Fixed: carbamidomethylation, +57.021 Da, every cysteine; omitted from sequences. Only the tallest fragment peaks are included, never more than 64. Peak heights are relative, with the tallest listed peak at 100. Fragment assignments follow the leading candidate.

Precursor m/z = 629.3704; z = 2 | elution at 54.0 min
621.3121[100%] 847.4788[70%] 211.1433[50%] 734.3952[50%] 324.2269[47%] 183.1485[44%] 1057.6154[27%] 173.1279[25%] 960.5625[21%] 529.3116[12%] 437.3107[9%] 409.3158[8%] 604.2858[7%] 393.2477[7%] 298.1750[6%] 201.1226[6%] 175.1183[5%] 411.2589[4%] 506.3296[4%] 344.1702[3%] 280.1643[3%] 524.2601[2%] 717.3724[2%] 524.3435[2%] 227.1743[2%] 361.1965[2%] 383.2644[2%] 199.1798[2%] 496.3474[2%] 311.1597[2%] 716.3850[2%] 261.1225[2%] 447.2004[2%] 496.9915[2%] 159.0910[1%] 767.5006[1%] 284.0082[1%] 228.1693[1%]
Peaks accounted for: y1 (175.1183) | y2 (361.1965) | y3 (524.2601) | y4 (621.3121) | y5 (734.3952) | y6 (847.4788) | y7 (960.5625) | y8 (1057.6154) | y8++ (529.3116) | b2 (201.1226) | b3 (298.1750) | b4 (411.2589) | b5 (524.3435) | y2-NH3 (344.1702) | y4-NH3 (604.2858) | y5-NH3 (717.3724) | b3-H2O (280.1643) | b4-H2O (393.2477) | b5-H2O (506.3296) | a2 (173.1279) | a4 (383.2644) | a5 (496.3474) | LP-CO internal (183.1485) | LL-CO internal (199.1798) | LP internal (211.1433) | LL internal (227.1743) | PY internal (261.1225) | LPL internal (324.2269) | LPLL internal (437.3107) | PYW internal (447.2004) | W immonium (159.0910)
Putative peptide: SLPLLLPYWR
Estimated probability: 0.99
Calculated mass: 1256.7281 Da | From protein: Isoamyl acetate-hydrolyzing esterase 1 homolog (IAH1, Q2TAA2) | Organism: Homo sapiens | Precursor neutral mass: 1256.726 Da

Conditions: Sample source (organism): Homo sapiens. How were the ions fragmented? By HCD.